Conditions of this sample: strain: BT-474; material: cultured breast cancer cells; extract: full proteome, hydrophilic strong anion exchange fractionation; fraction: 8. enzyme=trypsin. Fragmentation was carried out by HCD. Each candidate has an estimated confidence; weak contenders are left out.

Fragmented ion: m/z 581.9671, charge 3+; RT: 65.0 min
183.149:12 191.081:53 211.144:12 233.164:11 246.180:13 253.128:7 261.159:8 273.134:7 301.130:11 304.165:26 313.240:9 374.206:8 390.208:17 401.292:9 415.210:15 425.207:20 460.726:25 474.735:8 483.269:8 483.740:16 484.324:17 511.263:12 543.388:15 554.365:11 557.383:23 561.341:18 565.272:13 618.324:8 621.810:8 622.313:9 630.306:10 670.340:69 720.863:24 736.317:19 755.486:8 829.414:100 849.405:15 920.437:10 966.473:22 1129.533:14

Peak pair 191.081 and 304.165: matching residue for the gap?
Gap 113.084: leucine or isoleucine (L/I), residue mass 113.084.

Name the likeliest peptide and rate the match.
[Carbamyl]-FLTPIYHPNIDSAGR
ID confidence: 99%

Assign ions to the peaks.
[(390.208, "y4"), (618.324, "y6"), (829.414, "y8"), (415.210, "y8++"), (966.473, "y9"), (483.740, "y9++"), (1129.533, "y10"), (565.272, "y10++"), (621.810, "y11++"), (670.340, "y12++"), (720.863, "y13++"), (191.081, "b1"), (304.165, "b2"), (474.735, "y9-H2O++"), (183.149, "int(PI-CO)"), (211.144, "int(PI)"), (273.134, "int(YH-CO)"), (301.130, "int(YH)"), (374.206, "int(PIY)"), (511.263, "int(PIYH)"), (622.313, "y11++ iso1")]

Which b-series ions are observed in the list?
b1 and b2.